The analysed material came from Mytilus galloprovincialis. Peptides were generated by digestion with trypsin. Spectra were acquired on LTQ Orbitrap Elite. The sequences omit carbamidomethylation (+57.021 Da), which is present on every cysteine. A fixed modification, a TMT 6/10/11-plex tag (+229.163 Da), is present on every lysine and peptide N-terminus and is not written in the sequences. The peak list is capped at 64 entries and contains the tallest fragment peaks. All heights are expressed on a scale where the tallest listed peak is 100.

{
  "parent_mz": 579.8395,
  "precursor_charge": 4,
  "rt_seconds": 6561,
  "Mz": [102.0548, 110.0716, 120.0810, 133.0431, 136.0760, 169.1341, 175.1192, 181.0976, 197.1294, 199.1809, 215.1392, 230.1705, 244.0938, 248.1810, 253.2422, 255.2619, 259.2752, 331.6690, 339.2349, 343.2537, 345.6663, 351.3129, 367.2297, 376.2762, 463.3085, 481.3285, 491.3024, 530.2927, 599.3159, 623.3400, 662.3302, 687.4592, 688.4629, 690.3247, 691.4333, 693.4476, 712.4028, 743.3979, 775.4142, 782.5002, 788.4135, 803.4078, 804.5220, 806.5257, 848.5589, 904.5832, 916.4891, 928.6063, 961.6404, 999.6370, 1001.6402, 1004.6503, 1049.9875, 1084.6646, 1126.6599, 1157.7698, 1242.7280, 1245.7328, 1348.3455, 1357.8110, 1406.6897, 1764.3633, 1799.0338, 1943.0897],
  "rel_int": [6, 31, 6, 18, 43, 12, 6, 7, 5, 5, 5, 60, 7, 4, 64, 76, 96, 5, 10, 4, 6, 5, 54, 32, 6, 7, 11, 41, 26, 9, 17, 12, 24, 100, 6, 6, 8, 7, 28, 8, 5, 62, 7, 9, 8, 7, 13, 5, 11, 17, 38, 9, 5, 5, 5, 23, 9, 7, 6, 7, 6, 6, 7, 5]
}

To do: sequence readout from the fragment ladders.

The precursor at m/z 579.8395 with charge 4+ has a neutral mass of 2315.329 Da.

Start at 19.018 (water plus a proton) and follow the y series from the C-terminus:
y1 376.2762: +357.2584 = K(+229.16)
y2 491.3024: +115.0262 = D
y3 848.5589: +357.2565 = K(+229.16)
y4 961.6404: +113.0815 = L/I
y6 1157.7698: +196.1294 = a gap that fits P + V (order open)
How far from the last y ion to MH+? 1158.57 = a gap, left open

b series from the N-terminal end, starting value H+ (1.007):
b1 367.2297: +366.2224 = H with the terminal +229.16
b2 530.2927: +163.0630 = Y
b3 690.3247: +160.0320 = C(+57.02)
b4 803.4078: +113.0831 = L/I
b5 916.4891: +113.0813 = L/I

b 916.4891 plus y 1157.7698 differs from the neutral mass plus two protons by 243.08 = a gap that fits D + Q, or E + N, or G + W (order open)

Sequence with mass gaps: HYCLL<gap 243.08><gap 196.1294>LKDK. L stands for leucine or isoleucine, which have the same mass.

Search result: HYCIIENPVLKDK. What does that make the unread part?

Gap 243.08 -> EN (243.086)
Gap 196.1294 -> PV (196.121)
Peptide mass: 2315.328 Da (calculated).

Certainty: very high, 99%
Ion assignments: 376.2762 -> y1, 491.3024 -> y2, 848.5589 -> y3, 961.6404 -> y4, 481.3285 -> y4++, 1157.7698 -> y6, 367.2297 -> b1, 530.2927 -> b2, 690.3247 -> b3, 345.6663 -> b3++, 803.4078 -> b4, 916.4891 -> b5, 339.2349 -> a1, 662.3302 -> a3, 775.4142 -> a4, 169.1341 -> int. PV-CO, 197.1294 -> int. PV, 244.0938 -> int. EN, 782.5002 -> int. PVLKD, 102.0548 -> immonium E, 110.0716 -> immonium H, 133.0431 -> immonium C(cam), 136.0760 -> immonium Y, 230.1705 -> cleaved tag